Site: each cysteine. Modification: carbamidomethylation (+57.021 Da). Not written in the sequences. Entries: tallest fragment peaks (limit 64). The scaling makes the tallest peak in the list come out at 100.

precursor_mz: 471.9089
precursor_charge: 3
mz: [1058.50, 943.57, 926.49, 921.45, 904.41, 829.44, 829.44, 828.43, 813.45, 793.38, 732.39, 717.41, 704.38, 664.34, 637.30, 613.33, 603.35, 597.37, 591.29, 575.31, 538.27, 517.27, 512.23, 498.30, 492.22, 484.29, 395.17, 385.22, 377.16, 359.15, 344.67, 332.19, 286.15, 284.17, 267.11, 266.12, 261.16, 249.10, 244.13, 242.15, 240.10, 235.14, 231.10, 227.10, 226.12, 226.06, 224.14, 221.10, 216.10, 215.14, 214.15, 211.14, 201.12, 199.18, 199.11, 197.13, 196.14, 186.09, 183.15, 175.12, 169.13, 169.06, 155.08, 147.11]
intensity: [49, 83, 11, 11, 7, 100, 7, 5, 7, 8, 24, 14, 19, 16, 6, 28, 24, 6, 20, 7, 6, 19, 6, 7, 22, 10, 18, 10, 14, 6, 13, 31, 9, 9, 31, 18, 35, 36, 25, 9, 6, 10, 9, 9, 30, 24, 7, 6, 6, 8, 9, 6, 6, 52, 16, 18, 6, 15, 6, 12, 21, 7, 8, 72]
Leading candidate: LLEHQEFGQANK
Reliability: firm, 99%
Mods: none
Error: +0.0 ppm
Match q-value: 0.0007
Source protein: ATP-dependent RNA helicase A (rha-1, Q22307)
Precursor neutral mass: 1412.705 Da
Fragment assignments: 147.11 y1; 199.18 a2; 244.13 y2-NH3; 261.16 y2; 332.19 y3; 377.16 internal EHQ-H2O; 395.17 internal EHQ; 517.27 y5; 664.34 y6; 793.38 y7; 904.41 y8-NH3; 921.45 y8; 1058.50 y9

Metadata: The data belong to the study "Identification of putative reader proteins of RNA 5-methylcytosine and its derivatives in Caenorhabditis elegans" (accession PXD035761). Organism of origin: Caenorhabditis elegans. RNA pulldown study to find proteins that read 5-methylcytosine (m5C) and its oxidised derivatives (hm5C, hm5Cm, f5C) in C. elegans. Biotinylated RNA baits carrying modified cytosines in single-strand, double-strand and loop contexts were incubated with whole-worm lysates from gravid adults, with beads-only and unmodified-C baits as controls, in biological triplicate. Whole-worm lysate pulldown with biotinylated modified RNA baits; TCEP reduction, iodoacetamide alkylation, Lys-C/trypsin digestion, C18 desalting; nano RP-LC (50 cm EASY-Spray C18, 4 h gradient) on Q Exactive, DDA top-15 HCD; MaxQuant, iBAQ. Digested with trypsin. Mass spectrometer used: Q Exactive. Fragment peaks have been charge-reduced to 1+ wherever their charge could be determined.